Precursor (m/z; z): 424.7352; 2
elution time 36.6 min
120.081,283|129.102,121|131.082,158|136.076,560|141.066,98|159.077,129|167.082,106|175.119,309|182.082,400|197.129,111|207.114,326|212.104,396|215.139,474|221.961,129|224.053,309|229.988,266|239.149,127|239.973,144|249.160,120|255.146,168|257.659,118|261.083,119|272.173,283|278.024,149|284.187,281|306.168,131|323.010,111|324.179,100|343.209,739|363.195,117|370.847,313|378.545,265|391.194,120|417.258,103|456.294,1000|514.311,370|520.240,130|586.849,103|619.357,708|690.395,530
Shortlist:
  ASAYLAPR | 99%
Mods: none | Calculated monoisotopic mass: 847.4552 Da | Mass error: +0.8 ppm | Matched intensity: 48% | Backbone bonds with an ion: 6 of 7 | Source protein: Tastin (TROAP, Q12815) | Location: 169-176 | Observed mass: 847.456 Da | Order not shown by the fragments: A1-S2
Fragment annotation:
120.081,283 (n/a)|129.102,121 (n/a)|131.082,158 (a2)|136.076,560 (immonium Y)|141.066,98 (b2-H2O)|159.077,129 (b2)|167.082,106 (n/a)|175.119,309 (y1)|182.082,400 (n/a)|197.129,111 (n/a)|207.114,326 (n/a)|212.104,396 (b3-H2O)|215.139,474 (n/a)|221.961,129 (n/a)|224.053,309 (n/a)|229.988,266 (n/a)|239.149,127 (n/a)|239.973,144 (n/a)|249.160,120 (n/a)|255.146,168 (y2-NH3)|257.659,118 (n/a)|261.083,119 (n/a)|272.173,283 (y2)|278.024,149 (n/a)|284.187,281 (n/a)|306.168,131 (n/a)|323.010,111 (n/a)|324.179,100 (n/a)|343.209,739 (y3)|363.195,117 (n/a)|370.847,313 (n/a)|378.545,265 (n/a)|391.194,120 (n/a)|417.258,103 (n/a)|456.294,1000 (y4)|514.311,370 (n/a)|520.240,130 (n/a)|586.849,103 (n/a)|619.357,708 (y5)|690.395,530 (y6)

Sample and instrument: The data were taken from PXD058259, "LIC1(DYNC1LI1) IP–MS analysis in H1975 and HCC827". Sample: Homo sapiens. Conditions of this sample: strain: NCI-H1975; material: cell lysate immunoprecipitate; extract: anti-V5 immunoprecipitation, in-gel digest. The proteins had been digested by trypsin. The data were collected using HCD fragmentation.